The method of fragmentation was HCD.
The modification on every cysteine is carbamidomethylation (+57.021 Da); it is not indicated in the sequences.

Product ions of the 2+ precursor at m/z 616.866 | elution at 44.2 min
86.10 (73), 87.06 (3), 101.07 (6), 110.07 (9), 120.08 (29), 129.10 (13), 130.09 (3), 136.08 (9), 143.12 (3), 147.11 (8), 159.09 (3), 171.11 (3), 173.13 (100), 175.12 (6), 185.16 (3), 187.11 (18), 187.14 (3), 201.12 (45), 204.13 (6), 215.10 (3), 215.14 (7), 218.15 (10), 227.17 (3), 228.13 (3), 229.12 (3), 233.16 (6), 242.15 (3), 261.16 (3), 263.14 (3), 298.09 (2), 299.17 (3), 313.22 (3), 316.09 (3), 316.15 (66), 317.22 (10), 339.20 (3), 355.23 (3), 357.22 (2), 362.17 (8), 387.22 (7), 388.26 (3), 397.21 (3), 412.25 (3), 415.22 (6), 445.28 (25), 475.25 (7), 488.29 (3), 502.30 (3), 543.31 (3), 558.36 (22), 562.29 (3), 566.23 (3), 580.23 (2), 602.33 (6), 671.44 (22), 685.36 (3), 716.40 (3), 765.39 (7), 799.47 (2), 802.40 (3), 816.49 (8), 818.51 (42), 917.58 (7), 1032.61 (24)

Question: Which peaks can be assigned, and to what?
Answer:
mz,ion
147.11,y1 +K
218.15,y2 +A
317.22,y3 +V
388.26,y4 +A
445.28,y5 +G
558.36,y6 +I
671.44,y7 +I
818.51,y8 +F
917.58,y9 +V
1032.61,y10 +D
201.12,b2 +SL
316.15,b3 +D
415.22,b4 +V
562.29,b5 +F
129.10,y1-H2O
130.09,y1-NH3
397.21,b4-H2O
173.13,a2
387.22,a4
143.12,int(IG-CO)
171.11,int(IG)
187.11,int(DV-CO)
215.10,int(DV)
227.17,int(II)
228.13,int(GAV)
229.12,int(LD)
233.16,int(FI-CO)
242.15,int(IGA)
261.16,int(FI)
299.17,int(GAVA)
355.23,int(IIGA)
362.17,int(DVF)
475.25,int(LDVF)
86.10,imm L/I
120.08,imm F

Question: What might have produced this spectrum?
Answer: SLDVFIIGAVAK
Estimated confidence: secure